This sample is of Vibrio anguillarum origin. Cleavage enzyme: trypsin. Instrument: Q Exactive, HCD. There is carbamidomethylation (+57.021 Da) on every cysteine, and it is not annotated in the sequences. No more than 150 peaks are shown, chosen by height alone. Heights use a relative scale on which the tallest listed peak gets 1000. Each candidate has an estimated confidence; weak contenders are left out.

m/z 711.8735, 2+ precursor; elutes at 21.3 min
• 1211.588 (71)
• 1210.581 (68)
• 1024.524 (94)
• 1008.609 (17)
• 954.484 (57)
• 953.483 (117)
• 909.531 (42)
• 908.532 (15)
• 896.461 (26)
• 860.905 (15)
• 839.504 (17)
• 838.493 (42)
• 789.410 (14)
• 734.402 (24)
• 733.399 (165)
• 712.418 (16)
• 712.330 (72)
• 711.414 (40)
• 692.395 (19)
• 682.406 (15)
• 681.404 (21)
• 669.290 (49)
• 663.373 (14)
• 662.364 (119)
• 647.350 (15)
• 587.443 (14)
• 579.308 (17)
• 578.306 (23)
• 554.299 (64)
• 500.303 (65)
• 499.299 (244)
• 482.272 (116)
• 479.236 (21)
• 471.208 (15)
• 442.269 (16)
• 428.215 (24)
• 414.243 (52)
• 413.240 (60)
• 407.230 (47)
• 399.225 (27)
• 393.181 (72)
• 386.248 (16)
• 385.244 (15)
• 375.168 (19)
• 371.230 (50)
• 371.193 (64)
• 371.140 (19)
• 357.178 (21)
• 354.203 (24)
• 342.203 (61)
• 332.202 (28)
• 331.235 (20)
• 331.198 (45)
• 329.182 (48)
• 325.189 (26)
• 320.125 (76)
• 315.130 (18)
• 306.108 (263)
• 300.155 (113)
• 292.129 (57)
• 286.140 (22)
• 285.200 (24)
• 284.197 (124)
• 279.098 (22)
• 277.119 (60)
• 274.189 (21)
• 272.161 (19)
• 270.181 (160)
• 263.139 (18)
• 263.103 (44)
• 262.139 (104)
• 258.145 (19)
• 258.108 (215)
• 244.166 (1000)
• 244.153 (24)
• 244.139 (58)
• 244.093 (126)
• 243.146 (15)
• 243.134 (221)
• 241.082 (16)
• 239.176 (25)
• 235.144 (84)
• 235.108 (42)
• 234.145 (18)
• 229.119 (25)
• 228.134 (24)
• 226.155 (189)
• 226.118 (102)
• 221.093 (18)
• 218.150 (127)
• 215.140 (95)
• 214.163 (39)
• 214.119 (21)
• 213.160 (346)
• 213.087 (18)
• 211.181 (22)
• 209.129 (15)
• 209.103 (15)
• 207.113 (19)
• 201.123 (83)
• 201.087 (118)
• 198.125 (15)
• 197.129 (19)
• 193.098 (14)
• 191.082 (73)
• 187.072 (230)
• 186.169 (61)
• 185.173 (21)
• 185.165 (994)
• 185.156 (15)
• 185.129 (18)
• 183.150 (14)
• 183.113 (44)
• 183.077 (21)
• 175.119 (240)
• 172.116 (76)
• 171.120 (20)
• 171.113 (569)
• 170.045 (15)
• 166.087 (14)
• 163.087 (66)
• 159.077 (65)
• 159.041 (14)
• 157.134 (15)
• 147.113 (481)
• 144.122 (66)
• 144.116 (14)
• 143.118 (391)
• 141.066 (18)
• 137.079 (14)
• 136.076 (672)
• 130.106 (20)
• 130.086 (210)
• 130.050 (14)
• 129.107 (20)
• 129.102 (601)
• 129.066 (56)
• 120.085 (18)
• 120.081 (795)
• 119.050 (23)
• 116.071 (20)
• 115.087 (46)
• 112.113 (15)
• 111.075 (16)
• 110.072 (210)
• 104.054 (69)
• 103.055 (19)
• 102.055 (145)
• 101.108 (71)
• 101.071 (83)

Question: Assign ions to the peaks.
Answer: 101.071 immonium Q, 102.055 immonium E, 136.076 immonium Y, 137.079 immonium Y 13C, 175.119 y1, 185.165 a2, 186.169 a2 13C, 213.160 b2, 214.163 b2 13C, 258.108 internal GEA, 270.181 b3, 274.189 y2, 292.129 internal AGY, 300.155 internal LGE, 315.130 internal GEAG, 325.189 internal PQV, 371.193 internal LGEA, 371.230 a4, 399.225 b4, 482.272 y4-NH3, 499.299 y4, 500.303 y4 13C, 662.364 y5, 663.373 y5 13C, 733.399 y6, 734.402 y6 13C, 896.461 y7, 953.483 y8, 954.484 y8 13C, 1024.524 y9, 1210.581 y11, 1211.588 y11 13C

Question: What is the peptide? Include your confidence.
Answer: VLGEAGYAYPQVR, probability 99%
Further peaks fit a co-eluting peptide: AVLEVAGVHNVLAK [z=2] - 147.113 y1, 171.113 b2, 218.150 y2, 284.197 b3, 331.235 y3, 413.240 b4, 681.404 y6, 908.532 y9